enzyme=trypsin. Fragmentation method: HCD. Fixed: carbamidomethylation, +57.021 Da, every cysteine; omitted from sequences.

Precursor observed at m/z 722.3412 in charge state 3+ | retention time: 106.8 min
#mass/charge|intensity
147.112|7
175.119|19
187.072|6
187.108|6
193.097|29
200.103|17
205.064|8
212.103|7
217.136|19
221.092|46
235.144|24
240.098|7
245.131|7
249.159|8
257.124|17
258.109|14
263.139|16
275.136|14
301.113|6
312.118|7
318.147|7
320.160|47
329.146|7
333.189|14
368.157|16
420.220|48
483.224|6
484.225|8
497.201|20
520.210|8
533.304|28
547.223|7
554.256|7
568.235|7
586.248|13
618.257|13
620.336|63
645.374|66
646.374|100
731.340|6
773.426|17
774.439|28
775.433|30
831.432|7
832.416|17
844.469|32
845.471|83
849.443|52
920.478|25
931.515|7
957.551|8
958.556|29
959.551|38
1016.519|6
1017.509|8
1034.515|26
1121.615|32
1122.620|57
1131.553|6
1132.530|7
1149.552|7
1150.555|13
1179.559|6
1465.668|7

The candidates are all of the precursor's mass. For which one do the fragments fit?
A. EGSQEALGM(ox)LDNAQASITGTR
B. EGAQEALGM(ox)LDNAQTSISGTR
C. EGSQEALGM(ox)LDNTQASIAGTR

The answer is B. Matches among the b and y ions: 3 for A, 12 for B and 3 for C.

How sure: secure
Explained peaks: y6 = 620.336; y8 = 849.443; y4 = 420.220; y5 = 533.304; y10 = 1034.515; y9 = 920.478; b5-H2O = 497.201; y1 = 175.119; y8-NH3 = 832.416; int GAQ = 257.124; b4-H2O = 368.157; y3 = 333.189; b3 = 258.109; b6 = 586.248; y11 = 1149.552; int LGM(ox) = 318.147; int AQE = 329.146; y11-NH3 = 1132.530; b6-H2O = 568.235; y8-H2O = 831.432; b3-H2O = 240.098; int DNA = 301.113; b2 = 187.072; y10-H2O = 1016.519